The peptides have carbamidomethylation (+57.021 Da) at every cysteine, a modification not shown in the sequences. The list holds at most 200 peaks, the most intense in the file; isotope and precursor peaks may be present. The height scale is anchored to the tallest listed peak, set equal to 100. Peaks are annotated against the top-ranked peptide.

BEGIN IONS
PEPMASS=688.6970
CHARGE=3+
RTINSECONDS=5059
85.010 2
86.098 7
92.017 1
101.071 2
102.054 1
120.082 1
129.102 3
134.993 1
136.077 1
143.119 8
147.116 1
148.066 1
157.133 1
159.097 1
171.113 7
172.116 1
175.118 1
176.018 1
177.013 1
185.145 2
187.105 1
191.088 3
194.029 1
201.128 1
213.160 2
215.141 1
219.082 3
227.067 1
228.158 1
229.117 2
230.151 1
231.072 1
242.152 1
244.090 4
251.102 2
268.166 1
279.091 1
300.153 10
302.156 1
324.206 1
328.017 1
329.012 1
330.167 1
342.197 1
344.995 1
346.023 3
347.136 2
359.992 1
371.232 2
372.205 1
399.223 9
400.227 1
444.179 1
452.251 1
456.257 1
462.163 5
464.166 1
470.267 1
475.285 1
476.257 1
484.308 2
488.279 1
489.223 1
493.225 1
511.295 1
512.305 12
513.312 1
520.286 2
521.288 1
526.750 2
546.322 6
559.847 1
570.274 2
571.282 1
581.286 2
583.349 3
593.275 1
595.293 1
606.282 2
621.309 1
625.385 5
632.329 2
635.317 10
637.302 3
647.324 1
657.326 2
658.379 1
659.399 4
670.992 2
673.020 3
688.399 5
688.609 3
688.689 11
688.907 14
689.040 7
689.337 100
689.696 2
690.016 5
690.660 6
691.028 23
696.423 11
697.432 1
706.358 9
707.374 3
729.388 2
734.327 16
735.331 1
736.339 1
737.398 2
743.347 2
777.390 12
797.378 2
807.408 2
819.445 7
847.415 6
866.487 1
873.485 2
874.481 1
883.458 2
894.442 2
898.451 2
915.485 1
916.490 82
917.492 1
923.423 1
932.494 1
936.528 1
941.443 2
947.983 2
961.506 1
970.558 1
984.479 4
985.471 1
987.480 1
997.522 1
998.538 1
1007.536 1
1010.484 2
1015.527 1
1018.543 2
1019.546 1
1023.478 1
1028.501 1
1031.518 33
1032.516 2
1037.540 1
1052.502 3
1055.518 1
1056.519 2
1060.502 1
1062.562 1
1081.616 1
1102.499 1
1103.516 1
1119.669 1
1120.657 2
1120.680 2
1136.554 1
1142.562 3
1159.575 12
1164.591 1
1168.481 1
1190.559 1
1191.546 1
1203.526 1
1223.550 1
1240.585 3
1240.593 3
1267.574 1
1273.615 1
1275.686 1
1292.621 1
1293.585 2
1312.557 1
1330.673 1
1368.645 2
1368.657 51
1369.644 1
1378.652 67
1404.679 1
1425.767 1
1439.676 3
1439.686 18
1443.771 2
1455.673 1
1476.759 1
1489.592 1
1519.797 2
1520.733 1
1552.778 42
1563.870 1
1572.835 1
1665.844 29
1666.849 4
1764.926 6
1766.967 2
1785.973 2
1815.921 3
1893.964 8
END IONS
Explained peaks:
m/z 734.33: y7
m/z 847.42: y8
m/z 984.48: y9
m/z 1055.52: y10
m/z 1240.59: y13
m/z 1368.66: y15
m/z 1439.69: y16
m/z 1552.78: y17
m/z 1665.84: y18
m/z 1764.93: y19
m/z 1893.96: y20
m/z 171.11: b2
m/z 300.15: b3
m/z 399.22: b4
m/z 512.31: b5
m/z 625.39: b6
m/z 696.42: b7
m/z 129.10: y1-H2O
m/z 1223.55: y13-NH3
m/z 143.12: a2
m/z 242.15: int IAG
m/z 268.17: int LPG
m/z 86.10: immonium L/I
m/z 102.05: immonium E
m/z 172.12: b2 iso1
m/z 400.23: b4 iso1
m/z 513.31: b5 iso1
m/z 697.43: b7 iso1
m/z 735.33: y7 iso1
m/z 736.34: y7 iso2
m/z 1666.85: y18 iso1
Call: GIEVIIAGAGGAAHLPGMCAAK
P(correct): 65%
Also possible: GLEVIIAGAGGAAHLPGMCAAK (prob. 25%)
The sequence fits with Ile and with Leu.
Neutral mass: 2063.069 Da
Likely interfering peptide: SMQDPLADMLTR, charge 2, m/z 689.33; its peaks: y1 175.12, b3 347.14, b4 462.16, y5 635.32, y6 706.36, y8 916.49, y9 1031.52, y10 1159.58

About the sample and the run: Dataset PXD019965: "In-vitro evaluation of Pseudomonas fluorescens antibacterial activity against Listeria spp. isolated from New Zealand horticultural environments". The sample originates from Pseudomonas fluorescens. Sample details: material: cells; medium: BHI broth; time: 24 h growth; extract: whole-cell lysate, tryptic digest. enzyme=trypsin. Recorded on TripleTOF 6600.